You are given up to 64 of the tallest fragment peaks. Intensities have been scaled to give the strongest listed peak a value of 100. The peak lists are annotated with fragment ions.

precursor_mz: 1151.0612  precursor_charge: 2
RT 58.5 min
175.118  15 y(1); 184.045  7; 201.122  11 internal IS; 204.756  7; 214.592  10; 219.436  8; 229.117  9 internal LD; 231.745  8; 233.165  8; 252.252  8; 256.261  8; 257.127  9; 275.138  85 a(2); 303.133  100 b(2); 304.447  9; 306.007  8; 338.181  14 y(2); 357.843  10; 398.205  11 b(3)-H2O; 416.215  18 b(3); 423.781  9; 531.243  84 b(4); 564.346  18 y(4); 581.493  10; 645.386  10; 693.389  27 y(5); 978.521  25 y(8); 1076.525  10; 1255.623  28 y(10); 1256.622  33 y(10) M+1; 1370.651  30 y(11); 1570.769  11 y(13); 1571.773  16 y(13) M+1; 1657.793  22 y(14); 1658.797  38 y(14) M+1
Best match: [Delta:H(2)C(2)]-EFLDISSIDYNGLDELIYR (fairly confident)
Bonds covered: 12 of 18
Protein match: 3-dehydroquinate synthase (Fjoh_2812, A5FG37)
Location: 194-212
Species: Flavobacterium johnsoniae
Observed mass: 2300.108 Da

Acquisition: Sampled organism(s): Flavobacterium johnsoniae UW101. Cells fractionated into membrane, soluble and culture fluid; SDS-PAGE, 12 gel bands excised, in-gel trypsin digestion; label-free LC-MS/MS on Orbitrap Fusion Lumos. Recorded for this sample: strain: UW101; material: soluble fraction; extract: SDS-PAGE gel bands, trypsin digest. The proteins were cleaved with trypsin. Source instrument: Orbitrap Fusion Lumos.